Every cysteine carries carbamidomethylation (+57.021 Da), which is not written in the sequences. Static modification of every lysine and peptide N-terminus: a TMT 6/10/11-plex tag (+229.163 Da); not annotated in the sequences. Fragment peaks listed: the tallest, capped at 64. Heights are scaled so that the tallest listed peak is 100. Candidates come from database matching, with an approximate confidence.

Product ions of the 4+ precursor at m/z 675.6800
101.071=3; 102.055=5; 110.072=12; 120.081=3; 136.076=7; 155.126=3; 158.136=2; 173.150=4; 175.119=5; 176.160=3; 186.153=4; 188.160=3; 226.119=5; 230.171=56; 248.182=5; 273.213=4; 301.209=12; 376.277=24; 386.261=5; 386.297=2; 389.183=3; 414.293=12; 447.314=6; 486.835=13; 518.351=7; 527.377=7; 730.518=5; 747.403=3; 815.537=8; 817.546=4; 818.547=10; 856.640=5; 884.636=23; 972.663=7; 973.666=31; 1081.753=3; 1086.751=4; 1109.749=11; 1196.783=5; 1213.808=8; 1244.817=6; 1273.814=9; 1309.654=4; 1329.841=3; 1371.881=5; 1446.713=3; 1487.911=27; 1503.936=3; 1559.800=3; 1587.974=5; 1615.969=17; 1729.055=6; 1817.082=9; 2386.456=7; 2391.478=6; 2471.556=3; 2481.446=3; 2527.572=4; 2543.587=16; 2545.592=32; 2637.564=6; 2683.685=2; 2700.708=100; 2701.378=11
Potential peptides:
#1 AIIKPQYVDQIPKAAK - 0.99
Calculated mass: 2698.6921 Da; Mass error: -0.4 ppm; Explained intensity: 36%; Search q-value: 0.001; Neutral mass: 2698.691 Da
Assigned peaks: 101.071 (immonium Q), 136.076 (immonium Y), 230.171 (whole tag), 273.213 (a1), 301.209 (b1), 376.277 (y1), 386.297 (a2), 389.183 (internal PQY), 414.293 (b2), 447.314 (y2), 486.835 (y5^2), 518.351 (y3), 527.377 (b3), 856.640 (a4), 884.636 (b4), 972.663 (y5), 1081.753 (a6), 1109.749 (b6), 1196.783 (y7-NH3), 1213.808 (y7), 1371.881 (b8)

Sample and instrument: The sample was prepared from Homo sapiens. Sample details: strain: iPSC line with NKX2-1 GFP and SFTPC tdTomato reporters; material: iPSC-derived alveolar epithelial type 2 cells; genotype: doxycycline-inducible KRAS G12D in AAVS1; extract: whole proteome; tmt mix: doxycycline vs vehicle. The protease used was trypsin. The mass spectrometer was Q Exactive HF-X. Multiply charged fragments may be listed at their singly charged m/z, since the data were charge-deconvoluted.